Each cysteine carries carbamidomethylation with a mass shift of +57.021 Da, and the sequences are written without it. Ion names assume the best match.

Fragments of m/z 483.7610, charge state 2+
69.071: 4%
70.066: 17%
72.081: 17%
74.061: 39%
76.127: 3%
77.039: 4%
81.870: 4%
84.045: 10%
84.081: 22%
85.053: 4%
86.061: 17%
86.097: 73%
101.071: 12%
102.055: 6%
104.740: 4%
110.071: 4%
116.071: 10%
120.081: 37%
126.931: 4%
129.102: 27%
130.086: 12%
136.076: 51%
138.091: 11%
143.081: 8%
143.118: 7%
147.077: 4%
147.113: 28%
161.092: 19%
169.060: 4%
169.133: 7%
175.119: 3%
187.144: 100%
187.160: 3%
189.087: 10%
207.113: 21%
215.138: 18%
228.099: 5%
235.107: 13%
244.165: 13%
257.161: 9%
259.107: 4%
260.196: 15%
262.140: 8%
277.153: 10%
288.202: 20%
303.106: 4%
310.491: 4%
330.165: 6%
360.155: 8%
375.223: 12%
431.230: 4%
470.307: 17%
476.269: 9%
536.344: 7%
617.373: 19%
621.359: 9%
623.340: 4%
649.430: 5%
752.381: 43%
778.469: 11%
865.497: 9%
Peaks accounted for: 74.061 a1, 84.045 imm. E-H2O, 84.081 imm. K-NH3, 86.097 imm. L/I, 102.055 imm. E, 120.081 imm. F, 129.102 y1-H2O, 130.086 y1-NH3, 147.113 y1, 187.144 a2, 215.138 b2, 262.140 y2, 330.165 internal TID, 375.223 y3, 476.269 y4, 623.340 y5, 752.381 y6
Candidates:
1) TIEFTIDK	0.99
Elemental formula: C44H71N9O15; Calculated monoisotopic mass: 965.5070 Da; Mass error: +0.5 ppm; Matched intensity: 51%; Bonds covered: 6 of 7; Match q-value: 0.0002; Neutral mass: 965.507 Da

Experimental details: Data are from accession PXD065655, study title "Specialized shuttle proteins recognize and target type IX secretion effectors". The biological source of the sample is Flavobacterium johnsoniae. Experimental condition: strain: CJ1827 (streptomycin-resistant derivative of ATCC 17061); material: cell lysate; medium: Casitone Yeast Extract (CYE); extract: anti-GFP co-immunoprecipitation after DSSO cross-linking. Proteins were subjected to digestion with trypsin. The mass spectrometer used for acquisition was Q Exactive Plus. The software merged each recognised isotope cluster into one peak at charge 1.